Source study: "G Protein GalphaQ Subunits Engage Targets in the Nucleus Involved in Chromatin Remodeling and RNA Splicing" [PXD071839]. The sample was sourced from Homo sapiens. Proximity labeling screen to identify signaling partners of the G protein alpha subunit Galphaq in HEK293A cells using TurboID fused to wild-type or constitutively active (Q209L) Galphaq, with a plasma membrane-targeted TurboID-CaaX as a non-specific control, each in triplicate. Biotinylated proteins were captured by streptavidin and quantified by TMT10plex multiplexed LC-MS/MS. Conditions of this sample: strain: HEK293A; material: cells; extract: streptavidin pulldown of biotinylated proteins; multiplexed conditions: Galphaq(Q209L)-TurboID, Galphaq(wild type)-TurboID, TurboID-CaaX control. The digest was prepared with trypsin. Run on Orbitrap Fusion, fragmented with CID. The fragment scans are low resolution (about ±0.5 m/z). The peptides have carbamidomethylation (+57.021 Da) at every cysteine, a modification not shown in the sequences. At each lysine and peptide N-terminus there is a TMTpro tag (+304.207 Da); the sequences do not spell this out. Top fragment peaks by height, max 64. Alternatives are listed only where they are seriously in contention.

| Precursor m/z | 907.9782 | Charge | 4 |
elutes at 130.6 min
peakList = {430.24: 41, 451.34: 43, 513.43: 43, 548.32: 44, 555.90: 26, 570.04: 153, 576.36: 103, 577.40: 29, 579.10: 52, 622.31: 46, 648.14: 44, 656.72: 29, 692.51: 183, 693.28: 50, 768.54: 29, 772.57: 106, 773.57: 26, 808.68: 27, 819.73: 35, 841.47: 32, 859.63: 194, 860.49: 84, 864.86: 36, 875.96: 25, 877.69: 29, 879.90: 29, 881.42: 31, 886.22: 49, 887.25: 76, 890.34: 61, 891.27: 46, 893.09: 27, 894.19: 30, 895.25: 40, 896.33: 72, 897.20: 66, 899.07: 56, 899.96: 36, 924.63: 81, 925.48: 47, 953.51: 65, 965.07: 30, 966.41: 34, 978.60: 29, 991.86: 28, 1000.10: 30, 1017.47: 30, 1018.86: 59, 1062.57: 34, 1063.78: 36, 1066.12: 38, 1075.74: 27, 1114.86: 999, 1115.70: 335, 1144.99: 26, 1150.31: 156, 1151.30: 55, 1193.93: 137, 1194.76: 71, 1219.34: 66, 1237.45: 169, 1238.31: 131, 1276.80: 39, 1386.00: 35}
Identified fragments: {"y19^2": 1066.12, "y20^2": 1114.86, "y21^2": 1150.31, "y22^2": 1193.93, "b3": 576.36, "b5": 772.57, "b6": 859.63, "a3": 548.32, "y11 or y23^2": 1237.45, "b3 13C": 577.40, "b5 13C": 773.57, "b6 13C": 860.49}
Ranking:
1. SALPVSPSISSAPVPVEIENLPQSPGTDQHDR, probability 0.90
Mods: only the fixed ones
Chemical formula: C151[13C]7H255N41[15N]2O54
Calculated mass: 3627.8705 Da
Share of listed intensity explained: 42%
Organism: Homo sapiens
Order not fixed by the main ion series: S1-L3, P4-V5, P7-S10, V14-R32